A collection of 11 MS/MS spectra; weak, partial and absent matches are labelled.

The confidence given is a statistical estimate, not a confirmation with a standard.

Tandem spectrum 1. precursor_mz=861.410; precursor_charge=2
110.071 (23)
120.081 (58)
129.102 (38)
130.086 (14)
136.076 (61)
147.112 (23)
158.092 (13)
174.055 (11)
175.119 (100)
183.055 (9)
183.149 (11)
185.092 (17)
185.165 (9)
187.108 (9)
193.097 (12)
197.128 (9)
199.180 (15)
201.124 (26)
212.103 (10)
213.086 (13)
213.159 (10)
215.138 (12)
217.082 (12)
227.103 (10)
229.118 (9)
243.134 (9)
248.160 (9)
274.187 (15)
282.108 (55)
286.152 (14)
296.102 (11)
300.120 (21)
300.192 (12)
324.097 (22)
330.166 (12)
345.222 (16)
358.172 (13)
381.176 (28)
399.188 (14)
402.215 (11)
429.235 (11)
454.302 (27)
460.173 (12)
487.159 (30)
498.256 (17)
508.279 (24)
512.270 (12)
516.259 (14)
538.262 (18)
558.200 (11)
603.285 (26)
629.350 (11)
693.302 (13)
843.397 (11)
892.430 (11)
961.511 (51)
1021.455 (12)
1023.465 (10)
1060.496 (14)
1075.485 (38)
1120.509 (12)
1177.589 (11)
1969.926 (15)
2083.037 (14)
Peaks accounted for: no ion series assigned
ID: no confident match

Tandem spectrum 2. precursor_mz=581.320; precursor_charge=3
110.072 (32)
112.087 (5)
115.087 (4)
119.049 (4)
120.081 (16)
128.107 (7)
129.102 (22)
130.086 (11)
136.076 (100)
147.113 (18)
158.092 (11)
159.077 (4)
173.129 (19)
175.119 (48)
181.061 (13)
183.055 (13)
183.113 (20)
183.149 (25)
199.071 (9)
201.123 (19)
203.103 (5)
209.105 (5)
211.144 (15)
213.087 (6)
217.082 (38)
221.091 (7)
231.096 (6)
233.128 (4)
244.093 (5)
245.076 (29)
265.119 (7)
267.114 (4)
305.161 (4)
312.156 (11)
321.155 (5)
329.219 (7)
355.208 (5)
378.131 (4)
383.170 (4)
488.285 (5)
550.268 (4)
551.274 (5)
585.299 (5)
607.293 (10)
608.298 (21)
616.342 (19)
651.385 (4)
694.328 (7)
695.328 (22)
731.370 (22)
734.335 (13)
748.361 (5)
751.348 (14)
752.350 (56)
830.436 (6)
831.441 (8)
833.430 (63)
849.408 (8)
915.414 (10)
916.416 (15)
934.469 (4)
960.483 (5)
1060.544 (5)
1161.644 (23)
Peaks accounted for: 147.113 = y1, 129.102 = y1-H2O, 130.086 = y1-NH3
ID: AGVINVLQEDAPPPPPK
How sure: 50%
Competing matches: -

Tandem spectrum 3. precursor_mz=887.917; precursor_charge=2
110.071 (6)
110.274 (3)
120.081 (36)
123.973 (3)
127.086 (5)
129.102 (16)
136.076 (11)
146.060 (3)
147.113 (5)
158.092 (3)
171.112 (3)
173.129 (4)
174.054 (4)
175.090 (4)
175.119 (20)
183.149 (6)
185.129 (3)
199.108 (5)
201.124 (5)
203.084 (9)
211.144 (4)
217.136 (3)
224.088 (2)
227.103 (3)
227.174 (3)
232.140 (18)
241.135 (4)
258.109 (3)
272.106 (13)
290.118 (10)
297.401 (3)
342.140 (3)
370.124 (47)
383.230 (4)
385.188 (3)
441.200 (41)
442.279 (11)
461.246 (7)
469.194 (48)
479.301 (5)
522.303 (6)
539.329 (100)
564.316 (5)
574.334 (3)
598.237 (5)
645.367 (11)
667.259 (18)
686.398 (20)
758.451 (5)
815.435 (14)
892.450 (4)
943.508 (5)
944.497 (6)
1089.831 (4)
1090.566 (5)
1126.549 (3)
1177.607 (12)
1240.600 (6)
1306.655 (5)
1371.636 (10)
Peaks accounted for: no ion series assigned
ID: no peptide assigned

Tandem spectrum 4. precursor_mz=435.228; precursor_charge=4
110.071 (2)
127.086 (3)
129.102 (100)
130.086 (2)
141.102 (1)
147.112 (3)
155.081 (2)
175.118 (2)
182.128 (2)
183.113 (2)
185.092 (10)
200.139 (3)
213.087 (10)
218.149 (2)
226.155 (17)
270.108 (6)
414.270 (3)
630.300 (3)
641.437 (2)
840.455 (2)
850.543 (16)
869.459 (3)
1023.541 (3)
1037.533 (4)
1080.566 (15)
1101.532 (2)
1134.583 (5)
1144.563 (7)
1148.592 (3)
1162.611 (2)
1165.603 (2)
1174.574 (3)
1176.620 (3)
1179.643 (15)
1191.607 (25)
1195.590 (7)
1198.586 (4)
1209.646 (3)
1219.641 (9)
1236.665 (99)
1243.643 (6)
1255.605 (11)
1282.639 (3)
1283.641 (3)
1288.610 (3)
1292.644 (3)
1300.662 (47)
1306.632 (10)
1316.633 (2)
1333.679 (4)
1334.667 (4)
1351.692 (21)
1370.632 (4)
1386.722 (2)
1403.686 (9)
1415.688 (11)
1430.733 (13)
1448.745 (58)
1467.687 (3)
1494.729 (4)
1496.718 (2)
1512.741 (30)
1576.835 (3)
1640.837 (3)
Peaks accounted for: no ion series assigned
ID: none found

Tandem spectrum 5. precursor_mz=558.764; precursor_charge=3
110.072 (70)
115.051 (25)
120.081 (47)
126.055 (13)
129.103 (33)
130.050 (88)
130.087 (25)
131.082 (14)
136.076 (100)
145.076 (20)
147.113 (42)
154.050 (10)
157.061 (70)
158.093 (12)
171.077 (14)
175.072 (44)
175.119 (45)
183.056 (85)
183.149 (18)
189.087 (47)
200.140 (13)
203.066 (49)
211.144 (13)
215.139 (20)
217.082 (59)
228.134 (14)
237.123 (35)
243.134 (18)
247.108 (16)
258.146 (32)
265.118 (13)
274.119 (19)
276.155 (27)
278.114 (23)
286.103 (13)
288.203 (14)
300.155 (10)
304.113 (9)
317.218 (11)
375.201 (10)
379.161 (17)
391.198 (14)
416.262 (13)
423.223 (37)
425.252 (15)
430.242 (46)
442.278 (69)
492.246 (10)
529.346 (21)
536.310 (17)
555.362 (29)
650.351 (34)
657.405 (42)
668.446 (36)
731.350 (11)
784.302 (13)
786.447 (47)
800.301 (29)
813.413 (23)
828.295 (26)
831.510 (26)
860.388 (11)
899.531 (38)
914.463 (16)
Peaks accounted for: no ion series assigned
ID: unassigned

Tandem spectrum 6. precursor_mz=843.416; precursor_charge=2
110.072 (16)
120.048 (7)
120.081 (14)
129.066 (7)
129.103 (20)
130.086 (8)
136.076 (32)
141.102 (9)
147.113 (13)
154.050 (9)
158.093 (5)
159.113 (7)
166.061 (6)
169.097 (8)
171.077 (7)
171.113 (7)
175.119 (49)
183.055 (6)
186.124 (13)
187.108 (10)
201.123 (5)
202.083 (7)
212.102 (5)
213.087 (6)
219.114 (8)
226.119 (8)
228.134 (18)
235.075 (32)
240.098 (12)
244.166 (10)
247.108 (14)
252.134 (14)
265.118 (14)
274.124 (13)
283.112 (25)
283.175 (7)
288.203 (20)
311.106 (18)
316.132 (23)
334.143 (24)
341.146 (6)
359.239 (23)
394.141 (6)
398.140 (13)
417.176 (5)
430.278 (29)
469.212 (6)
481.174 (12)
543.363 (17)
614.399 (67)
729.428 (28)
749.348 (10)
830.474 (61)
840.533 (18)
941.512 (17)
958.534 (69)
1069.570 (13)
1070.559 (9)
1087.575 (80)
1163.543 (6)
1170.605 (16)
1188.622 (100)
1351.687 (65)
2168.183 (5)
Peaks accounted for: no ion series assigned
ID: not identified

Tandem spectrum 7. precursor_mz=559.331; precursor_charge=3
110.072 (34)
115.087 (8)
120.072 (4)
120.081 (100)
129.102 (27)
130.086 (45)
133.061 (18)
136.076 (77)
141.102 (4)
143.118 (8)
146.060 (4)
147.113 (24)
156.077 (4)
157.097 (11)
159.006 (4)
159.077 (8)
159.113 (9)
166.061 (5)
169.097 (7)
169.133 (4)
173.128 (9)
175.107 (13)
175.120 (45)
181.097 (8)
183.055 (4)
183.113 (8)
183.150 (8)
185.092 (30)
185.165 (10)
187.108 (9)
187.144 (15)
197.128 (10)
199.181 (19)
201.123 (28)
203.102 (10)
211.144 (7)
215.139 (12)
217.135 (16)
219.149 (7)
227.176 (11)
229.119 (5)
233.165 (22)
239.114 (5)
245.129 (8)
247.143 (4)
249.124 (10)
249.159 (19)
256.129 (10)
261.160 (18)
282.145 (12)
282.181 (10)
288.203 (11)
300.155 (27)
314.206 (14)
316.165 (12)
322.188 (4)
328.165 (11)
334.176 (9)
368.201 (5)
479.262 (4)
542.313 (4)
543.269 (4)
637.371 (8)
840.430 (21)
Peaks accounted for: no ion series assigned
ID: no peptide assigned

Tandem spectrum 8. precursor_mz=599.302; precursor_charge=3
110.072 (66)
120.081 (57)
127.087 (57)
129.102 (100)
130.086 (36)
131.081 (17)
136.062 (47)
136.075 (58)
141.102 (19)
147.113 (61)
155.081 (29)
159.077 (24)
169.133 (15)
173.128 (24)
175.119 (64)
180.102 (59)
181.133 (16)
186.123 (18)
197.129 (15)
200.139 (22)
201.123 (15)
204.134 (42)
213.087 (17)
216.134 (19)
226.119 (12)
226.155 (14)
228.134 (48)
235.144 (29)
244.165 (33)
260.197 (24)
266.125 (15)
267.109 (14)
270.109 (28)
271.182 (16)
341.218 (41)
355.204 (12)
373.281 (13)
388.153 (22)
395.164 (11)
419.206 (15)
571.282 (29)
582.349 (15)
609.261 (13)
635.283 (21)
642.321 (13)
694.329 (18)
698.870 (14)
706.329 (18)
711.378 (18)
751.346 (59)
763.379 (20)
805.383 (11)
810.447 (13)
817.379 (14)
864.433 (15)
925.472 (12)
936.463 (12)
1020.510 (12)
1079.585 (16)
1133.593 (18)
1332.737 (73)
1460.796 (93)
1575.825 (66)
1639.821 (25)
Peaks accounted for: no ion series assigned
ID: unidentified

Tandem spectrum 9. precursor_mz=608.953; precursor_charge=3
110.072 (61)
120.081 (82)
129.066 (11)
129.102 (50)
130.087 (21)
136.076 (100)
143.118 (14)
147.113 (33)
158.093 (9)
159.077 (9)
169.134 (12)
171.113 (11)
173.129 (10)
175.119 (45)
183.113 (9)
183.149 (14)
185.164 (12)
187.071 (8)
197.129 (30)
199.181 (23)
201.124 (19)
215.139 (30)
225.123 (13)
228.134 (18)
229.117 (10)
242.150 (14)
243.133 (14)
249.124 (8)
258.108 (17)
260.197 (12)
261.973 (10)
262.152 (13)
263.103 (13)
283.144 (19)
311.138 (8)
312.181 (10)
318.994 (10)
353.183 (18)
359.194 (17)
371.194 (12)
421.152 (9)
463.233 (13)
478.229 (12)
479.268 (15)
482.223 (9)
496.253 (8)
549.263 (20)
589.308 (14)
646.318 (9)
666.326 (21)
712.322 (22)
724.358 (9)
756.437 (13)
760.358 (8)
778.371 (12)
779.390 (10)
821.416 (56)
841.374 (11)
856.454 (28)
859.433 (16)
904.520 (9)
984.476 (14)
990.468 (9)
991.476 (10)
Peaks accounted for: no ion series assigned
ID: no confident match

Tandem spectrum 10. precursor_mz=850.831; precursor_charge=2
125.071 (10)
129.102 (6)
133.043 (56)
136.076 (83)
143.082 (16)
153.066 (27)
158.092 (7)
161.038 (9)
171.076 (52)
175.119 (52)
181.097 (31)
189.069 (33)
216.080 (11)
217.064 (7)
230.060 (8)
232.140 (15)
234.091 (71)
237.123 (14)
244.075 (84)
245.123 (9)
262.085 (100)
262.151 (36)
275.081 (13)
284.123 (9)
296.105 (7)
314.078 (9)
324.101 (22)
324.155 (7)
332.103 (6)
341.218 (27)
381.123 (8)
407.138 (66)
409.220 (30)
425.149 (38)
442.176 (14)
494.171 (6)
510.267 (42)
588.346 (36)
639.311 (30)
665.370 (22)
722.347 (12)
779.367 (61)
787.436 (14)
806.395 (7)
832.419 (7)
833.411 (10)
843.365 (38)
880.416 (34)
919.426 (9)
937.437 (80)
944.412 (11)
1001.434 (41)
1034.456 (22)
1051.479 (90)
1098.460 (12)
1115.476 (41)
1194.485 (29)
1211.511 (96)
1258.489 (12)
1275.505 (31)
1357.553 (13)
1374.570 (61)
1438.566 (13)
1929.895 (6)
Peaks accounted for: no ion series assigned
ID: not identified

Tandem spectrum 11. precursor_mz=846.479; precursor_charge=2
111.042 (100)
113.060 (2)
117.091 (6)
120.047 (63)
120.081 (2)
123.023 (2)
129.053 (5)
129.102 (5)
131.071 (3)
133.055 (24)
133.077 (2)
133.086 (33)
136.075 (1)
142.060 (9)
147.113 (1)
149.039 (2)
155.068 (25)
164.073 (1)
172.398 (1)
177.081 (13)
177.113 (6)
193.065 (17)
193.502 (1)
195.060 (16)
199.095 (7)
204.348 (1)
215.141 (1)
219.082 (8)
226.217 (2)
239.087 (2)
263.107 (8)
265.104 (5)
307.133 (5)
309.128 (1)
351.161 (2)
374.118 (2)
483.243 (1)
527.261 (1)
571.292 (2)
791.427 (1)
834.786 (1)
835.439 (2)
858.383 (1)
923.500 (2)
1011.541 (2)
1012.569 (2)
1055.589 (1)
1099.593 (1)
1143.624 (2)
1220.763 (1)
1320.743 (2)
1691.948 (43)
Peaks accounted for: no ion series assigned
ID: unassigned

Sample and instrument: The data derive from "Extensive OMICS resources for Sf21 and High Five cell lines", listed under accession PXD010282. The study covers Spodoptera frugiperda and Trichoplusia ni. Proteins were digested with trypsin. Fragments with a clear isotope pattern were recalculated as singly charged ions.